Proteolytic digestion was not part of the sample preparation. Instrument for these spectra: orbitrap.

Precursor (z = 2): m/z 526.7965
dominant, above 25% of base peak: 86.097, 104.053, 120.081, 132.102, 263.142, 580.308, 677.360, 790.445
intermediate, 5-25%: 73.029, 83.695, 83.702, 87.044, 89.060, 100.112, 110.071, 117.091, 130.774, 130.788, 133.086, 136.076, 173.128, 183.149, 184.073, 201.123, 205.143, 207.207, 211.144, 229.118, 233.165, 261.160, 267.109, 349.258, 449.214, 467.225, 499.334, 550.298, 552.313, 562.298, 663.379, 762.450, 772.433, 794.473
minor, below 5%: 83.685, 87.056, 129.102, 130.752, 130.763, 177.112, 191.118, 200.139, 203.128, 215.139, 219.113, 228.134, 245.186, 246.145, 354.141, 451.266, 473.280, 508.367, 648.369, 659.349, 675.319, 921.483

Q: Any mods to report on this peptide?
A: No reportable modification.

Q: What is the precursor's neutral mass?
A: Result 1051.578 Da; calc: (m/z − 1.00728) × 2.

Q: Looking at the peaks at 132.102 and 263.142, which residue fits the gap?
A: Measured gap 131.040 versus residue mass 131.040: a match to methionine (M).

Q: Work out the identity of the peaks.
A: 132.10: y1 +L; 263.14: y2 +M; 473.28: y4 +PL; 267.11: b2 +EH; 354.14: b3 +S; 467.23: b4 +L; 580.31: b5 +L; 677.36: b6 +P; 790.45: b7 +L; 921.48: b8 +M; 449.21: b4-H2O; 562.30: b5-H2O; 659.35: b6-H2O; 772.43: b7-H2O; 552.31: a5; 762.45: a7; 173.13: int SL-CO; 183.15: int LP-CO; 201.12: int SL; 211.14: int LP; 451.27: int HSLL; 86.10: immonium L/I; 104.05: immonium M; 110.07: immonium H

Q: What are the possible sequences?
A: EHSLLPLML
ID confidence: almost certain

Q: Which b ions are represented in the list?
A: b2, b3, b4, b5, b6, b7 and b8.

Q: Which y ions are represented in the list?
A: y1, y2 and y4.

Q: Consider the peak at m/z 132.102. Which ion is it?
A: m/z: 132.102 | Ion: y1 | Description: the last residue (L), charge 1+